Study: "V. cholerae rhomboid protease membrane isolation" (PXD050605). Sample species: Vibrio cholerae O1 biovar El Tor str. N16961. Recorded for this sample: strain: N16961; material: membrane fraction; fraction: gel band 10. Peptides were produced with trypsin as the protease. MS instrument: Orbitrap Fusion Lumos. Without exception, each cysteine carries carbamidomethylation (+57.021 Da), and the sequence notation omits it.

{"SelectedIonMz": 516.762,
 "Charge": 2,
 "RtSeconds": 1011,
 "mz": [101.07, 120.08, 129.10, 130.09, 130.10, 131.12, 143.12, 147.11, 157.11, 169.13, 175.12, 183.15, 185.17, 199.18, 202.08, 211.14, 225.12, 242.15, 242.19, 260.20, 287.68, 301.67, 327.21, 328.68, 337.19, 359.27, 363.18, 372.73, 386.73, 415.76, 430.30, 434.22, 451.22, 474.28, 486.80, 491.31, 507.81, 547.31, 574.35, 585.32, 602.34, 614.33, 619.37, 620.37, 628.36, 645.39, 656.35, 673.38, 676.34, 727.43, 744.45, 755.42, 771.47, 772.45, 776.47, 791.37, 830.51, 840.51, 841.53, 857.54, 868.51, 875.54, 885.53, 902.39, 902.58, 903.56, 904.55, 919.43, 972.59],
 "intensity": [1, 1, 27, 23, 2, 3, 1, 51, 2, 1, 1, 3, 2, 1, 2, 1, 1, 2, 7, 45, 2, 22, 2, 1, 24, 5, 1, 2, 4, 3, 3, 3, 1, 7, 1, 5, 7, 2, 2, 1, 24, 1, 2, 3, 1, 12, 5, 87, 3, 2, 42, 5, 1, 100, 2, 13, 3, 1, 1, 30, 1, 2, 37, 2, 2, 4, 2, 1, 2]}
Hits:
1) LQDELAMGR [very likely]
Mods: none
Explained intensity: 5%
Protein match: Chemotaxis protein CheA (VC_A1095, Q9KKK9)
Position in protein: 627-635
Neutral mass: 1031.509 Da
Stretches of unproven order: M7-G8
Annotated peaks: [(175.12, "y1 +R"), (363.18, "y3 +MG"), (434.22, "y4 +A"), (547.31, "y5 +L"), (676.34, "y6 +E"), (791.37, "y7 +D"), (919.43, "y8 +Q"), (242.15, "b2 +LQ"), (157.11, "y1-H2O"), (451.22, "y8-H2O 2+"), (225.12, "b2-NH3"), (101.07, "imm. Q")]